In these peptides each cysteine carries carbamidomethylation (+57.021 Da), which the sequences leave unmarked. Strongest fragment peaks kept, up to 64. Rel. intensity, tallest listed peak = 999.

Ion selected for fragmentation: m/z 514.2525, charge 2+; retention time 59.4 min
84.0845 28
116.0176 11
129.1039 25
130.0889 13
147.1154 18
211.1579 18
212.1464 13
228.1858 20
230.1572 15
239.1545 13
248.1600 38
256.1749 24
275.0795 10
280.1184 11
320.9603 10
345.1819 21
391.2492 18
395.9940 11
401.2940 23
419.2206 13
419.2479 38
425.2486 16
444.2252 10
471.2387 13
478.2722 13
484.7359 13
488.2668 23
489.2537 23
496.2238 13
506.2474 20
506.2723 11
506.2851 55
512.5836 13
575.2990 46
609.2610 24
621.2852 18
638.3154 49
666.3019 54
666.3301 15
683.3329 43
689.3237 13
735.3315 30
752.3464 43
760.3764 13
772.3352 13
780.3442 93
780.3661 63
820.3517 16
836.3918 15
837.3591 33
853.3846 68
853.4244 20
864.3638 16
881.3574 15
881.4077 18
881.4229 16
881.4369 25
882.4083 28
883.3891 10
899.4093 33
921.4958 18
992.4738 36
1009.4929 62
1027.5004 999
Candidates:
1. RVYSCNTK [secure]
Mods: only the fixed ones | Molecular formula: C42H70N14O14S | Calculated mass: 1026.4917 Da | Mass error: -1.2 ppm | Cleavages seen: 6 of 7
What each peak is:
1027.50 precursor
780.34 b6
853.38 y7-H2O
666.30 b5
752.35 a6
248.16 y2
419.25 b3
129.10 y1-H2O
609.26 y5
256.17 b2
488.27 b4-H2O
489.25 b4-NH3
345.18 y3-NH3
228.19 a2
147.12 y1
391.25 a3
881.41 b7
864.36 b7-NH3
239.15 b2-NH3
772.34 y6
506.27 b4

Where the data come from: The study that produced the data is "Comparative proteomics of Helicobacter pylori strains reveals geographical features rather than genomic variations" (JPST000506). The sample: organism: Helicobacter pylori. Digest: trypsin.